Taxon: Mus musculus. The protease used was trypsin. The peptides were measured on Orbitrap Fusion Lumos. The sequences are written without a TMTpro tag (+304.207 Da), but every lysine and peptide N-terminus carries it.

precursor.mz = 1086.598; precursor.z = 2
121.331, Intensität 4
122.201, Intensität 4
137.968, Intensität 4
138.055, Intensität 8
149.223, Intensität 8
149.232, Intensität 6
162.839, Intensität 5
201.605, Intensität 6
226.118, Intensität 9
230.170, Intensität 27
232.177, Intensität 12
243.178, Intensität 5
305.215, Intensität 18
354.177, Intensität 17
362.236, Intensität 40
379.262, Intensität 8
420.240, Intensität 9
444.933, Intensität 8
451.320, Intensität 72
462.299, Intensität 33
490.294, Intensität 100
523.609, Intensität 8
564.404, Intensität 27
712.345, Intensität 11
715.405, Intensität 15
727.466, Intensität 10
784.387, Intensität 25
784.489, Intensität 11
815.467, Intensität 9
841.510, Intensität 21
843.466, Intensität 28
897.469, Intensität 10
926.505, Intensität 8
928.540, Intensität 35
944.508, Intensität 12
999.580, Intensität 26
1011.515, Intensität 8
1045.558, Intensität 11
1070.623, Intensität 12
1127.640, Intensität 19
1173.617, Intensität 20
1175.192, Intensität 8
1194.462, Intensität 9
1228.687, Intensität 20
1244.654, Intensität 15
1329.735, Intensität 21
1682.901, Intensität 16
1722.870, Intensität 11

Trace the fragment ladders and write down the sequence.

Neutral mass 2171.181 Da (precursor m/z 1086.598, 2+).

y ladder as read from the C-terminus, with water plus a proton (19.018) as the base:
y1 451.320: +432.302 = K(+304.21)
y2 564.404: +113.084 = L/I
y3 727.466: +163.062 = Y
y4 784.489: +57.023 = G
y5 841.510: +57.021 = G
y6 928.540: +87.030 = S
y7 999.580: +71.040 = A
y8 1070.623: +71.043 = A
y9 1127.640: +57.017 = G
y10 1228.687: +101.047 = T
y11 1329.735: +101.048 = T
y 1682.901: +353.166 = a gap (residues unknown)
From the last y ion to the whole peptide (MH+): 489.29 = tentatively A + N, or G + Q, after taking off the terminal +304.21, order unknown

b series, N-terminal end first, starting from the mass of a proton (1.007):
b1 362.236: +361.229 = G with the terminal +304.21
b2 490.294: +128.058 = Q
b4 715.405: +225.111 = tentatively P + Q, order unknown
b5 843.466: +128.061 = Q
b6 944.508: +101.042 = T
b7 1045.558: +101.050 = T
b 1173.617: +128.059 = tentatively Q, or A + G, order unknown
b 1244.654: +71.037 = A

The steps fix GQ<gap 225.111>QTTGAASGGYLK, where a mass stands for residues that they leave open. Each L may be isoleucine.

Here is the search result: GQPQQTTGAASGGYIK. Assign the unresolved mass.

225.111 = PQ (calculated 225.111)
Calculated mass 2171.183 Da; observed 2171.181 Da.

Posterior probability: 99%
Fragment annotation:
490.294 b2
451.320 y1
362.236 b1
928.540 y6
462.299 a2
843.466 b5
564.404 y2
999.580 y7
1329.735 y11
841.510 y5
1228.687 y10
1173.617 b9
1127.640 y9
305.215 cleaved tag
354.177 QPQ internal
1682.901 y14
1244.654 b10
715.405 b4
1070.623 y8
944.508 b6
784.489 y4
1045.558 b7
727.466 y3
897.469 y15-NH3++
815.467 a5
226.118 QP internal
926.505 b6-H2O